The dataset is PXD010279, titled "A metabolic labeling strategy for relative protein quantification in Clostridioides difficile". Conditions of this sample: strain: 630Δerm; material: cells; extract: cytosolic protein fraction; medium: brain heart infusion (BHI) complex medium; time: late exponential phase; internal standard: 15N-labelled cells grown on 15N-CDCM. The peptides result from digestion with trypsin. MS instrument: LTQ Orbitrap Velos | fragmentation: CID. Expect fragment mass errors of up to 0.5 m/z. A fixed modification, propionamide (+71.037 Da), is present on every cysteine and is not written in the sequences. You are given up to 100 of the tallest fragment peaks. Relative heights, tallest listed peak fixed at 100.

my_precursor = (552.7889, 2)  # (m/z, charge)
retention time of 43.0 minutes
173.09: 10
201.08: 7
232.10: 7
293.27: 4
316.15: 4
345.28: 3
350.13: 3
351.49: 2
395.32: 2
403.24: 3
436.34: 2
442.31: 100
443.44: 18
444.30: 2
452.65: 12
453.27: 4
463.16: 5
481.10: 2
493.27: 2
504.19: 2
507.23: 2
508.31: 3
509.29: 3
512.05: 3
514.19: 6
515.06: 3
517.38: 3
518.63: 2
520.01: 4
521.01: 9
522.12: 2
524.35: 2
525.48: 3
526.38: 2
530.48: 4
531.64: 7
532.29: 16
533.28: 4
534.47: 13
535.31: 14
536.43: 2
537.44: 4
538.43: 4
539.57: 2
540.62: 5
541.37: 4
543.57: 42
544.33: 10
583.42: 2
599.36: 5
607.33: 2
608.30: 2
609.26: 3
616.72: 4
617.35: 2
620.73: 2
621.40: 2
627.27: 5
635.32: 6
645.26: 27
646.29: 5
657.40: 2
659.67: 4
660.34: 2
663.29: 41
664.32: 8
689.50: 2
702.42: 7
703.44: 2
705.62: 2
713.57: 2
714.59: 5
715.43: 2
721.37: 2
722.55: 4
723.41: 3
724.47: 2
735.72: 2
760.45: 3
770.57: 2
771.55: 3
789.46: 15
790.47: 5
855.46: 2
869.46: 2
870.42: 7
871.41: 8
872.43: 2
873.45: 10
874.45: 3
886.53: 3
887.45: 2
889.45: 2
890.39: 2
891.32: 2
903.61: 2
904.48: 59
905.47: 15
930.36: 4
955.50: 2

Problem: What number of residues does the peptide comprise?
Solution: The peptide is 10 residues long.

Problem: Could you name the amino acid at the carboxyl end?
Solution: Residue: arginine (R).

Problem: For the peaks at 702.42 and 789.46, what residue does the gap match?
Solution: That is a gap of 87.04, so it matches serine (S) (residue mass 87.03).

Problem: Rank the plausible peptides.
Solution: SIDSM[+15.9949]IPIGR
P(correct): 0.99

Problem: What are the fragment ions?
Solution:
173.09: a2
201.08: b2
232.10: y2
316.15: b3
345.28: y3
403.24: b4
442.31: y4
443.44: y4 iso1
452.65: y8++
532.29: b5-H2O
533.28: b5-H2O iso1
543.57: precursor-H2O++
645.26: b6-H2O
646.29: b6-H2O iso1
663.29: b6
664.32: b6 iso1
702.42: y6
703.44: y6 iso1
760.45: b7
789.46: y7
790.47: y7 iso1
855.46: b8-H2O
873.45: b8
874.45: b8 iso1
886.53: y8-H2O
904.48: y8
905.47: y8 iso1

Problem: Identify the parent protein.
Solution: ATP synthase subunit alpha (atpA, Q180W8), residues 152 to 161.

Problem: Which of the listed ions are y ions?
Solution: y2, y3, y4, y6, y7 and y8.

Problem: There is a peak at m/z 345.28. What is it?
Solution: The ion at m/z 345.28 is y3, corresponding to the last 3 residues (IGR), charge 1+.

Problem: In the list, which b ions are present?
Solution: b2, b3, b4, b6, b7 and b8.